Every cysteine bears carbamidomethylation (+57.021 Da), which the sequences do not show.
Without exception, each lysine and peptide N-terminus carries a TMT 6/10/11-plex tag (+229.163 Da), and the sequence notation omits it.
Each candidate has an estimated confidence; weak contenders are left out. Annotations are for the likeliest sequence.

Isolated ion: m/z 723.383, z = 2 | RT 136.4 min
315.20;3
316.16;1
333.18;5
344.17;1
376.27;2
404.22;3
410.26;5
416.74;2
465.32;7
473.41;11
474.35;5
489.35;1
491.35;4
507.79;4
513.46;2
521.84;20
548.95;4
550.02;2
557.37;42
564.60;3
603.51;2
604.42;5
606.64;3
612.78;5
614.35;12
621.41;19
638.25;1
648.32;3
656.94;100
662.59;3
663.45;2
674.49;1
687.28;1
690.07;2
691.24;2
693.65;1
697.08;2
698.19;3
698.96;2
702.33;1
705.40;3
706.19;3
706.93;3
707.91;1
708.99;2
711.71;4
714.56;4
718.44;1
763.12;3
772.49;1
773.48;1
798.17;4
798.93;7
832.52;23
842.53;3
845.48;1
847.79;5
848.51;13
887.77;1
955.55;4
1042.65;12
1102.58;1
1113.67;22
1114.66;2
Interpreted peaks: 333.18 y3, 404.22 y4, 614.35 y6, 842.53 y8, 955.55 y9, 491.35 b2, 604.42 b3, 832.52 b5, 1042.65 b7, 1113.67 b8, 315.20 y3-H2O, 473.41 b2-H2O, 714.56 precursor-H2O++, 1114.66 b8 M+1
Possible peptides:
1. NFINNPLAQAD - 0.99
Modified residues: only the fixed ones
Theoretical neutral mass: 1444.7513 Da
Cleavages seen: 5 of 10
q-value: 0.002
Source protein: Myosin-9 (MYH9, P35579)
Taxon: Homo sapiens
Stretches of unproven order: N1-F2, P6-L7, Q9-D11

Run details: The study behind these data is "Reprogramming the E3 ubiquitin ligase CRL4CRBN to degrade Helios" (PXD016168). Sample origin: Homo sapiens. The sample: run type: fraction series; strain: Jurkat; material: cells; health: T-cell acute lymphoblastic leukemia cell line; time: 4 hours; tmt channels: vehicle (DMSO) x3, ALV1 1 µM, ALV2 1 µM; fraction: 22. The protease here was trypsin. Setup: Orbitrap Fusion Lumos, CID. Low-resolution MS/MS; allow 0.5 m/z on fragment masses.